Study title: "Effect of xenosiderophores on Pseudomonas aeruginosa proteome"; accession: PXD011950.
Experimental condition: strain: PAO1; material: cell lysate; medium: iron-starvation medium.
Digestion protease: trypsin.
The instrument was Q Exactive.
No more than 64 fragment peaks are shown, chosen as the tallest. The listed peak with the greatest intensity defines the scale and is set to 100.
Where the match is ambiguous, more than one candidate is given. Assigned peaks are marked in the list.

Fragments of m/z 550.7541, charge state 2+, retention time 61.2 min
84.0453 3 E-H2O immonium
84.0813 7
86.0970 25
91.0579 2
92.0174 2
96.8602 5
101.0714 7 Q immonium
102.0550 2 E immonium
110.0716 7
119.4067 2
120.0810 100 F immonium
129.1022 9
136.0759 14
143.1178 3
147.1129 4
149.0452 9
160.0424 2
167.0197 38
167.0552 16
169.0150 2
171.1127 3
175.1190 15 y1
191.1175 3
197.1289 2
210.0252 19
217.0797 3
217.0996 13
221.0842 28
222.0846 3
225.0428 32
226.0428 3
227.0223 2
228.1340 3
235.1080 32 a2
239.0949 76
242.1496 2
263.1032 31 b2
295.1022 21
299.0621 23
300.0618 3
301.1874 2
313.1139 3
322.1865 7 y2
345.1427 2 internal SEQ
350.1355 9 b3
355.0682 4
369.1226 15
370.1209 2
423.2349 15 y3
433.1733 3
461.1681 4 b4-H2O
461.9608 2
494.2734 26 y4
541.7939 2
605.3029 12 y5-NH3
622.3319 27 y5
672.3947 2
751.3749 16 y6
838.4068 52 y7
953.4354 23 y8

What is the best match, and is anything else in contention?
FDSEQATFR - very high, 99%

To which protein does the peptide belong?
Virginiamycin B lyase (PA0468, Q9I650), residues 272 to 280.

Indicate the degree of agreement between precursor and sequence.
That is an error of +0.2 ppm, since the calculated m/z is 550.7540.

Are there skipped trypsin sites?
Zero.

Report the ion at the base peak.
What appears at m/z 120.0810 is F immonium, namely the immonium ion of phenylalanine.